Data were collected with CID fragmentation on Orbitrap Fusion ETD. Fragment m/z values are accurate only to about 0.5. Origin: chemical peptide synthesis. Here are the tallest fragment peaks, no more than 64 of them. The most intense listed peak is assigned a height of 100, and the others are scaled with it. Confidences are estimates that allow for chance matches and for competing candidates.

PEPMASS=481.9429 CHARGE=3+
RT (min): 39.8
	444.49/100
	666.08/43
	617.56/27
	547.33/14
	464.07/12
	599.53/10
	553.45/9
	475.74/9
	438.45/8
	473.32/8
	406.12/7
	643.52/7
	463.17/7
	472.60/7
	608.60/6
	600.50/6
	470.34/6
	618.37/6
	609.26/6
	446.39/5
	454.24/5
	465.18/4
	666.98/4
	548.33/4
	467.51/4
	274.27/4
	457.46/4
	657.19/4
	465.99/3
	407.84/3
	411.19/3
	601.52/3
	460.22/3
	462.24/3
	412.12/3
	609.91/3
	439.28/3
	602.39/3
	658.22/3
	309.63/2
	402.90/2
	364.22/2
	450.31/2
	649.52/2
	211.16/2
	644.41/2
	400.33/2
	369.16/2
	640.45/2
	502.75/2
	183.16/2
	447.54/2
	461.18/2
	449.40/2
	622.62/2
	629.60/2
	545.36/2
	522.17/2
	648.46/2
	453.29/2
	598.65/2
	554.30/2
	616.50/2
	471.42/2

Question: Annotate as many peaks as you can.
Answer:
450.31  y3 +RFK
547.33  y4 +P
617.56  y10^2
666.08  y11^2 +P
444.49  y11^3
211.16  b2 +LP
183.16  a2
553.45  y9^2 or b5
548.33  y4+i

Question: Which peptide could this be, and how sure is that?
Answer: LPQTLSWAPRFK
Match confidence: 99%
Other candidates: nothing close

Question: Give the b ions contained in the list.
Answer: b2.